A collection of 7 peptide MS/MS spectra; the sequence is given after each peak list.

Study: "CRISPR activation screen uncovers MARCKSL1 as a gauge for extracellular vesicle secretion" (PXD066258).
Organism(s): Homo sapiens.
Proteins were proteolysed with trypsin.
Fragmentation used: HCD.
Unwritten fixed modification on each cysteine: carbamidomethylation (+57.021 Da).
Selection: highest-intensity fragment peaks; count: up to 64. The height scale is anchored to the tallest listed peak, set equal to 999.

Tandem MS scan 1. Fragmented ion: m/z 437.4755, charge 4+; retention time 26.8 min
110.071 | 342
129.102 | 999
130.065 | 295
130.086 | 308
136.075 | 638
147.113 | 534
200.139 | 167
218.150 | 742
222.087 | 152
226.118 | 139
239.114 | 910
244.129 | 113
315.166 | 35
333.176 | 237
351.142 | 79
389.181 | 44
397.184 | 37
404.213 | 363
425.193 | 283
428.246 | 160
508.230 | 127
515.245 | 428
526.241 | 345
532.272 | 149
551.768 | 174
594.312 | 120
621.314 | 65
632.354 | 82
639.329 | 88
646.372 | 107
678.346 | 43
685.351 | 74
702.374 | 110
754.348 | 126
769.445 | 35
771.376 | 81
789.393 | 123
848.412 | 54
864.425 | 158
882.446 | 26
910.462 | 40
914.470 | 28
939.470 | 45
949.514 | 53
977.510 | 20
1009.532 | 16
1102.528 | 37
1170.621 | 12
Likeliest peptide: THWTLDKYGIQADAK (very high, 99%)
Monoisotopic mass: 1745.8737 Da
Matched intensity: 80%
Backbone bonds with an ion: 13 of 14
Residues whose order the peaks leave open: T1-H2
Fragment annotation: imm H = 110.071, y1-H2O = 129.102, y1-NH3 = 130.086, imm Y = 136.075, y1 = 147.113, y2-H2O = 200.139, y2 = 218.150, b2 = 239.114, int. DK = 244.129, y3-H2O = 315.166, y3 = 333.176, y4 = 404.213, b3 = 425.193, b4-H2O = 508.230, y5-NH3 = 515.245, b4 = 526.241, y5 = 532.272, b9++ = 551.768, b5-H2O = 621.314, b5 = 639.329, y7-NH3 = 685.351, y7 = 702.374, b6 = 754.348, y8-NH3 = 848.412, b7 = 882.446, b9 = 1102.528

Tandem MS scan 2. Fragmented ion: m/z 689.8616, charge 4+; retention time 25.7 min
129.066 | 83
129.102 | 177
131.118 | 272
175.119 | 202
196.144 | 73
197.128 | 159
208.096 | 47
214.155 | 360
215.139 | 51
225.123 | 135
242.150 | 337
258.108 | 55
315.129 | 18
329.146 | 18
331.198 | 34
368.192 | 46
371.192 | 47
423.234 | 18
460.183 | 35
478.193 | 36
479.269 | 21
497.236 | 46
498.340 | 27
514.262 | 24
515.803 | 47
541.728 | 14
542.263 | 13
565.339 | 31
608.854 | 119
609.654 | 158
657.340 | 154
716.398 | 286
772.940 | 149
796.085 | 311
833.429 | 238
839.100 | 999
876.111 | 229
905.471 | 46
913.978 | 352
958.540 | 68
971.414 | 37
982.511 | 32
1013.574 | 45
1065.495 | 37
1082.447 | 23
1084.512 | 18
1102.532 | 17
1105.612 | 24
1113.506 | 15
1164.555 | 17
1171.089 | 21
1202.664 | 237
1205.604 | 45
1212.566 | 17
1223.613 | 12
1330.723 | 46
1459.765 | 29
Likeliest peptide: LQEAENRNQELSQSVSSTTRPLLR (high, 90%)
Monoisotopic mass: 2755.4213 Da
Matched intensity: 52%
Backbone bonds with an ion: 10 of 23
Residues whose order the peaks leave open: L1-Q2, A4-Q9, S12-Q13, S16-R20, P21-L23
Fragment annotation: y1 = 175.119, a2 = 214.155, b2-NH3 = 225.123, b2 = 242.150, int. QE = 258.108, int. AEN = 315.129, int. QEA = 329.146, b3 = 371.192, y4 = 498.340, y9++ = 515.803, b9++ = 542.263, y10++ = 565.339, y11++ = 608.854, y13++ = 716.398, y14++ = 772.940, y21+++ = 796.085, y22+++ = 839.100, y9-NH3 = 1013.574, b10 = 1212.566

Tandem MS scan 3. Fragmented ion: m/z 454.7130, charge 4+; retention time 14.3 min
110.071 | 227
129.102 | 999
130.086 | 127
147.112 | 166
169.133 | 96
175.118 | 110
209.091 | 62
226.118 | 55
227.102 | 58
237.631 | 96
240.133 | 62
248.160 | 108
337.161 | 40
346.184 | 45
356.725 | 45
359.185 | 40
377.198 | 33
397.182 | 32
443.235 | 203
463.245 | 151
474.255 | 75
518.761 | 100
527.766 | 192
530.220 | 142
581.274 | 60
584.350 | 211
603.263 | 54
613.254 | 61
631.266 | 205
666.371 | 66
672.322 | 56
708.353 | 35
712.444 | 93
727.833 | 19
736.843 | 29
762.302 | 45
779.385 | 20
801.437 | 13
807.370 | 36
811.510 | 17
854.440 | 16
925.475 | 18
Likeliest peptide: EREDTMEASRHPETK (very high, 99%)
Monoisotopic mass: 1814.8217 Da
Matched intensity: 69%
Backbone bonds with an ion: 10 of 14
Residues whose order the peaks leave open: E1-D4, S9-R10
Fragment annotation: imm H = 110.071, y1-H2O = 129.102, y1-NH3 = 130.086, y1 = 147.112, int. PE-H2O = 209.091, int. PE = 227.102, y4++ = 237.631, y2 = 248.160, y3 = 377.198, b3-H2O = 397.182, y8++ = 463.245, y4 = 474.255, y9-H2O++ = 518.761, y9++ = 527.766, b4 = 530.220, b10++ = 603.263, b5-H2O = 613.254, b5 = 631.266, b6 = 762.302, y7 = 854.440, y8 = 925.475

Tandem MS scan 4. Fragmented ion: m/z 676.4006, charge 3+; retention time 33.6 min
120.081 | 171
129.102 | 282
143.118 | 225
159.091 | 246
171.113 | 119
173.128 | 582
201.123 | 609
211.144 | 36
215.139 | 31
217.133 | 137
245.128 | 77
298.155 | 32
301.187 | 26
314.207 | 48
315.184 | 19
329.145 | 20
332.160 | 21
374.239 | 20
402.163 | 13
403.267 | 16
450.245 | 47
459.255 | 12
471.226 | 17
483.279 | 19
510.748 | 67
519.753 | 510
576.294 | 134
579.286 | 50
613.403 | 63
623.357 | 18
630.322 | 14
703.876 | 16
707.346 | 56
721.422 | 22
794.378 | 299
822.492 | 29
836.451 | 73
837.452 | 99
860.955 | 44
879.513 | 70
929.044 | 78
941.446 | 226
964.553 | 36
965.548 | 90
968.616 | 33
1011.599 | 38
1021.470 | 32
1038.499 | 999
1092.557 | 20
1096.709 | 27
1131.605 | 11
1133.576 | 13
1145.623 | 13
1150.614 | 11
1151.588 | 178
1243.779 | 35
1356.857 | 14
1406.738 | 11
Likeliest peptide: AVVNDATIFKLELPLKQK (high, 90%)
Monoisotopic mass: 2026.1827 Da
Matched intensity: 19%
Backbone bonds with an ion: 9 of 17
Residues whose order the peaks leave open: A1-V2, D5-T7, L11-L13, P14-L15, K16-K18
Fragment annotation: imm F = 120.081, y1-H2O = 129.102, a2 = 143.118, b2 = 171.113, y3 = 403.267, y5 = 613.403, y14++ = 822.492, y15++ = 879.513, y16++ = 929.044, y8 = 968.616, y9 = 1096.709, y10 = 1243.779, y11 = 1356.857

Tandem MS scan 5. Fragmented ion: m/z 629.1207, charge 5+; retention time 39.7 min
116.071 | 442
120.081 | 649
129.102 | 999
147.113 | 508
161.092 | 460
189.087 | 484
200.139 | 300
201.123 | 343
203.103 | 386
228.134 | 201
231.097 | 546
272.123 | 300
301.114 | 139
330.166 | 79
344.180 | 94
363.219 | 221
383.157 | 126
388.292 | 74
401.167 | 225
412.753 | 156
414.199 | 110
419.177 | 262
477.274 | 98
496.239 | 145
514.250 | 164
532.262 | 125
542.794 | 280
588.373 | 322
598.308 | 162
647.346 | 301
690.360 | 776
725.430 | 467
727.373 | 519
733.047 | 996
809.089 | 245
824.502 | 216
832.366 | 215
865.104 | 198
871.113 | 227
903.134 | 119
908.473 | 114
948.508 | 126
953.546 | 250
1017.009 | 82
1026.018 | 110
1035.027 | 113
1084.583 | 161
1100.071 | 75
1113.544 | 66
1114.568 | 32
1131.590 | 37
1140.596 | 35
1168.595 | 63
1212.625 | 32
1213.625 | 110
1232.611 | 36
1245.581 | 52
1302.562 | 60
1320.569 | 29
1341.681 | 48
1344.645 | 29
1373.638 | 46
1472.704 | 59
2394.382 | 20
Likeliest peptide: STTELGENLQELRDLTQEMEVHAEKLK (very high, 99%)
Monoisotopic mass: 3140.5660 Da
Matched intensity: 75%
Backbone bonds with an ion: 17 of 26
Residues whose order the peaks leave open: S1-T2, T3-E4, G6-E7, L12-T16, A23-E24, K25-L26
Fragment annotation: y1-H2O = 129.102, y1 = 147.113, a2 = 161.092, b2 = 189.087, int. NL-CO = 200.139, int. TT = 203.103, int. NL = 228.134, int. TE = 231.097, b3-H2O = 272.123, int. GEN = 301.114, int. DLT = 330.166, int. TEL = 344.180, y6++ = 363.219, y3 = 388.292, b4-H2O = 401.167, y7++ = 412.753, int. LGEN = 414.199, b4 = 419.177, y8++ = 477.274, b5-H2O = 514.250, b5 = 532.262, y9++ = 542.794, y5 = 588.373, y10-H2O++ = 598.308, y16+++ = 647.346, y17+++ = 690.360, y6 = 725.430, b13-H2O++ = 727.373, y18+++ = 733.047, y7 = 824.502, b8 = 832.366, y23+++ = 908.473, y8 = 953.546, y9 = 1084.583, y20++ = 1212.625, y10 = 1213.625, y11 = 1341.681

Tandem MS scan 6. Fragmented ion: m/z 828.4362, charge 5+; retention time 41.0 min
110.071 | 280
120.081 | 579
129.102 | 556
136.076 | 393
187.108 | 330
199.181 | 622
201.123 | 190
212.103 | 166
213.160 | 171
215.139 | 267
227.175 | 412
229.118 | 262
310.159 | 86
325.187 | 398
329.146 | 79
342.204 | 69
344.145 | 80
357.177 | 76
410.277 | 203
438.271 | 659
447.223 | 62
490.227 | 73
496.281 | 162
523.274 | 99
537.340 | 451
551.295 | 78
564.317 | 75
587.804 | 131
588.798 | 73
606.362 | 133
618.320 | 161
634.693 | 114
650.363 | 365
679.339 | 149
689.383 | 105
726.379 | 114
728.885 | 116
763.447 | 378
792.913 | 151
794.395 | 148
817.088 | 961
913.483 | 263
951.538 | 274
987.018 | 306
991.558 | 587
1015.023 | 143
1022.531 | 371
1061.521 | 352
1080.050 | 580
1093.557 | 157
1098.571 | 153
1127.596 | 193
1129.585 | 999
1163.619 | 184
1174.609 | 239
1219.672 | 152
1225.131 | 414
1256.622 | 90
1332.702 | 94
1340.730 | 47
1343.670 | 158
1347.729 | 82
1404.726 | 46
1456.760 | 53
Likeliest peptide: TLAHGAVLLDLDQQTLPGVAHQVVEQMVISDQIKAEDR (high, 90%)
Monoisotopic mass: 4137.1528 Da
Matched intensity: 35%
Backbone bonds with an ion: 13 of 37
Residues whose order the peaks leave open: T1-L2, A3-A6, L9-D10, L11-D12, Q14-L16, P17-Q26, M27-V28, S30-I33, A35-R38
Fragment annotation: imm H = 110.071, b2 = 215.139, int. PGVA = 325.187, int. LLD = 342.204, int. DLD = 344.145, int. LDQ = 357.177, y4 = 490.227, b10++ = 496.281, b6 = 551.295, y10++ = 587.804, y5 = 618.320, b7 = 650.363, b8 = 763.447, y22+++ = 817.088, b10 = 991.558, y9 = 1061.521, y31+++ = 1163.619, y10 = 1174.609, b12 = 1219.672, y22++ = 1225.131, b13 = 1347.729, y12 = 1404.726

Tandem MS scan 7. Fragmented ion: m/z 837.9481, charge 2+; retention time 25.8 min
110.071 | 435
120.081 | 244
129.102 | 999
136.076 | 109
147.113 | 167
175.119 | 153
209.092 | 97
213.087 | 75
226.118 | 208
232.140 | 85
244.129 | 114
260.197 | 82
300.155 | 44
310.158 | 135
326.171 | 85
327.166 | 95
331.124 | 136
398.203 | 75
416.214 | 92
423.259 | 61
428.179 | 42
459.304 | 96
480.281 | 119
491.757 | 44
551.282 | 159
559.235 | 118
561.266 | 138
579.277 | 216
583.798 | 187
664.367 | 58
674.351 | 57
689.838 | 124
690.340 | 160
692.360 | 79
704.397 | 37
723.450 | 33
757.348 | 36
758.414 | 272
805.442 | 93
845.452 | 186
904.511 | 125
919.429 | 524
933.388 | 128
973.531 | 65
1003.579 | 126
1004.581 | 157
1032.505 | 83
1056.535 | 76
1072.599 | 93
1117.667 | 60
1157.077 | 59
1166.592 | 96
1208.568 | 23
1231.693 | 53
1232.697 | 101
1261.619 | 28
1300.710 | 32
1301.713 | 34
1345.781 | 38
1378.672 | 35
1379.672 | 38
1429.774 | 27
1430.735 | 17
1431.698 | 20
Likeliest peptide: SGGELDIVVTSNKEVK (high, 90%)
Monoisotopic mass: 1673.8836 Da
Matched intensity: 26%
Backbone bonds with an ion: 8 of 15
Residues whose order the peaks leave open: S1-E4, S11-V15
Fragment annotation: y1-H2O = 129.102, y1 = 147.113, b4 = 331.124, b6 = 559.235, y6 = 704.397, y7 = 805.442, y8 = 904.511, y9 = 1003.579, y9 isotope = 1004.581, y11 = 1231.693